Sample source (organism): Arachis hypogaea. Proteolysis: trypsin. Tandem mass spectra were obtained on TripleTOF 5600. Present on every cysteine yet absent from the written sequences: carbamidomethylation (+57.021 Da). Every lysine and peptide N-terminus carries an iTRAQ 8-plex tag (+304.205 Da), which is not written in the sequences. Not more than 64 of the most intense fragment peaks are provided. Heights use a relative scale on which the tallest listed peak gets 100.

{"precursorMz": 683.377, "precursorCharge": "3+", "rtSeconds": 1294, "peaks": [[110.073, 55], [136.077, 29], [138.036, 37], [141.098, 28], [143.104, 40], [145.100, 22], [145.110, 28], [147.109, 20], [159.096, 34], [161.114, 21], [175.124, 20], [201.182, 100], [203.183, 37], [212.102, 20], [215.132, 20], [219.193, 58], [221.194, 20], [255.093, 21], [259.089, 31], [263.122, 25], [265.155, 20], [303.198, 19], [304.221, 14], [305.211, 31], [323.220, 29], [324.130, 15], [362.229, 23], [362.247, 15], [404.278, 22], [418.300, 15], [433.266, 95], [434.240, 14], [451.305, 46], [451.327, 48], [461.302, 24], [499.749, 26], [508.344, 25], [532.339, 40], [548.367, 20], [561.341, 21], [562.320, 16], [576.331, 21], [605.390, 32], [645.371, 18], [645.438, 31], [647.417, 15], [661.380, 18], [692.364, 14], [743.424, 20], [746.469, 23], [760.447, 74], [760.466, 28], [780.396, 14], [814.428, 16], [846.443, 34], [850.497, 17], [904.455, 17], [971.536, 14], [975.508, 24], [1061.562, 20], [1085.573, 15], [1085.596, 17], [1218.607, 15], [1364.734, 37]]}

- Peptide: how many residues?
  Residues: 13.

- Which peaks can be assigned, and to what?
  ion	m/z
y2	508.344
y3	605.390
y3 2+	303.198
b1	433.266
b2	532.339
b4	760.447
b6	971.536
b7	1085.596
b4-NH3	743.424
whole tag	305.211

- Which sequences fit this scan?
  QVLDPNNIMNPGK (prob. 0.99)

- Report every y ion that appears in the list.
  y2 and y3.